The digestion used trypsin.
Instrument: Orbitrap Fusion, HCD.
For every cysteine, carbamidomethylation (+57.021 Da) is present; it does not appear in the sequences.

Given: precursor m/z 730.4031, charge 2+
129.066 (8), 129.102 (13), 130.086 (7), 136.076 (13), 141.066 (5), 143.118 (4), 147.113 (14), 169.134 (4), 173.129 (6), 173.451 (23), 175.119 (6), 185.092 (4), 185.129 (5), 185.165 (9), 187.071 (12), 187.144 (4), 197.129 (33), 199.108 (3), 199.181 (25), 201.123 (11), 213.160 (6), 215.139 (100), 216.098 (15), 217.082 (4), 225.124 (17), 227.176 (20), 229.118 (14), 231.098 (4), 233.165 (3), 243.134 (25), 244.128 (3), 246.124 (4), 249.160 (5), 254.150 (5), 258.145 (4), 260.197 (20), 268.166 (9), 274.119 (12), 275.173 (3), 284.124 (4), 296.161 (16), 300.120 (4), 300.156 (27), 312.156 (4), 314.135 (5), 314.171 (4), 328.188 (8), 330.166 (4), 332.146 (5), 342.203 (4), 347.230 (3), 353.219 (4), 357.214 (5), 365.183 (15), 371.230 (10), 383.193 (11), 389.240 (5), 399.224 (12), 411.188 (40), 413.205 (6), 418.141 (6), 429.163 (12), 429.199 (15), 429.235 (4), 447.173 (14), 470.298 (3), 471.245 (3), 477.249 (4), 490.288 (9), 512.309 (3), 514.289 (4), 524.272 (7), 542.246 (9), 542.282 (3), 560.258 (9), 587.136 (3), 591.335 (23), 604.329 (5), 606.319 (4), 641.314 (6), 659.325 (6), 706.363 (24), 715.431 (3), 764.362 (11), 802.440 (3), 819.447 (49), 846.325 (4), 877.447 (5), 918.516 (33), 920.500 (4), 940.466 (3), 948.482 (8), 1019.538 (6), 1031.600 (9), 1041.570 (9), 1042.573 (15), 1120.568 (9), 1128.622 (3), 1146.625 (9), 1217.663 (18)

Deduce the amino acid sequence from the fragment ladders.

The precursor, m/z 730.4031 with charge state 2+, has neutral mass 1458.792 Da.

The y-ion series, read from the C-terminus, with a start of 19.018 (water plus a proton):
y1 147.113: +128.095 = K
y2 260.197: +113.084 = L/I
y3 389.240: +129.043 = E
y4 490.288: +101.048 = T
y5 591.335: +101.047 = T
y6 706.363: +115.028 = D
y7 819.447: +113.084 = L/I
y8 918.516: +99.069 = V
y9 1031.600: +113.084 = L/I
y10 1146.625: +115.025 = D
y11 1217.663: +71.038 = A
Last y ion to MH+: 242.14 = a gap (could be E + L/I, or K + N, in either order)

We read the b series from the N-terminus, starting from a proton (1.007):
b2 243.134: +242.127 = a gap (could be E + L/I, or K + N, in either order)
b3 314.171: +71.037 = A
b4 429.199: +115.028 = D
b5 542.282: +113.083 = L/I

What the steps support is [242.127]ADLVLDTTELK; they leave the rest open. L stands for leucine or isoleucine, which have the same mass.

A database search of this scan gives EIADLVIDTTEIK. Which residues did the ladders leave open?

The gap of 242.127 is EI, calculated 242.127.
Calculated mass 1458.782 Da; observed 1458.792 Da.

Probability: 0.90
Assigned peaks:
y1-H2O: 129.102
y1-NH3: 130.086
y1: 147.113
internal-IA: 185.129
internal-LV-CO: 185.165
internal-AD: 187.071
internal-DL-CO: 201.123
internal-LV: 213.160
a2: 215.139
internal-DT: 217.082
b2-H2O: 225.124
internal-DL: 229.118
internal-TE: 231.098
b2: 243.134
y2: 260.197
b3-H2O: 296.161
internal-IAD: 300.156
internal-IDT-H2O: 312.156
internal-TTE-H2O: 314.135
b3: 314.171
internal-DLV: 328.188
internal-IDT: 330.166
internal-TTE: 332.146
y3-H2O: 371.230
y3: 389.240
internal-ADLV: 399.224
b4-H2O: 411.188
b4: 429.199
internal-VIDT: 429.235
internal-DTTE: 447.173
y4: 490.288
a5: 514.289
b5-H2O: 524.272
b5: 542.282
y5: 591.335
y6: 706.363
y7: 819.447
y8: 918.516
y9: 1031.600
y10-H2O: 1128.622
y10: 1146.625
y11: 1217.663
Likely also present: LIITAAICGAEVTK/2 at m/z 730.41, with b2 227.176, y3 347.230, y6 604.329, y7 764.362, y8 877.447, y9 948.482, y11 1120.568